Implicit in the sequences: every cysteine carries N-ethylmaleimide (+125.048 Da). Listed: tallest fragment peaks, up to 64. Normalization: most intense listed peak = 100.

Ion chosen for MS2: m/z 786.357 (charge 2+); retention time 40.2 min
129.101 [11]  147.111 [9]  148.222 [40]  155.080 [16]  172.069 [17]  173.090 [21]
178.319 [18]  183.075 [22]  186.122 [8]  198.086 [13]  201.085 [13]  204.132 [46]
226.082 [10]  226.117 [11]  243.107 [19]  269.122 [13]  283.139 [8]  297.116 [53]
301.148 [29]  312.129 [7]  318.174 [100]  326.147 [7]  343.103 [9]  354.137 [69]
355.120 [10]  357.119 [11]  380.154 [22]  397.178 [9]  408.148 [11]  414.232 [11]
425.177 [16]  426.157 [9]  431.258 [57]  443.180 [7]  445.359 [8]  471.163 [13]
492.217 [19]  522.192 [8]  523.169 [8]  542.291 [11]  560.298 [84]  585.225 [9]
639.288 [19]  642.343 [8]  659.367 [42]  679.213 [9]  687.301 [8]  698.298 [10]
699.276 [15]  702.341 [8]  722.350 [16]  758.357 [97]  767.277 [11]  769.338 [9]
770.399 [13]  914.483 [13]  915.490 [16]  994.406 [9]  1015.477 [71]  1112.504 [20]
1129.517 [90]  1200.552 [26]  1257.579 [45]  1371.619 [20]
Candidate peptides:
1. EANGANCQVEINGK, 0.99
Mods: only the fixed ones
Explained intensity: 69%
Bonds covered: 11 of 13
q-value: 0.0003
Order not shown by the fragments: E1-A2, C7-Q8
Matched peaks: 129.101 y1-H2O, 147.111 y1, 172.069 int(NG), 173.090 a2, 183.075 b2-H2O, 186.122 y2-H2O, 201.085 b2, 204.132 y2, 243.107 int(ANG), 297.116 b3-H2O, 301.148 y3-NH3, 318.174 y3, 343.103 int(NC), 354.137 b4-H2O, 355.120 b4-NH3, 357.119 int(CQ), 414.232 y4-NH3, 425.177 b5-H2O, 426.157 b5-NH3, 431.258 y4, 443.180 b5, 471.163 int(NCQ), 542.291 y5-H2O, 560.298 y5, 585.225 int(CQVE), 642.343 y6-NH3, 659.367 y6, 767.277 b7-H2O, 770.399 y7-NH3, 1015.477 y8, 1112.504 y9-NH3, 1129.517 y9, 1200.552 y10, 1257.579 y11, 1371.619 y12

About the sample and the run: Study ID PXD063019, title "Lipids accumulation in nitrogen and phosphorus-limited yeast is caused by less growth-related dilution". Organisms in this study: Yarrowia lipolytica and Rhodotorula toruloides. Enzymatic digestion was performed using trypsin. The data were collected using HCD fragmentation.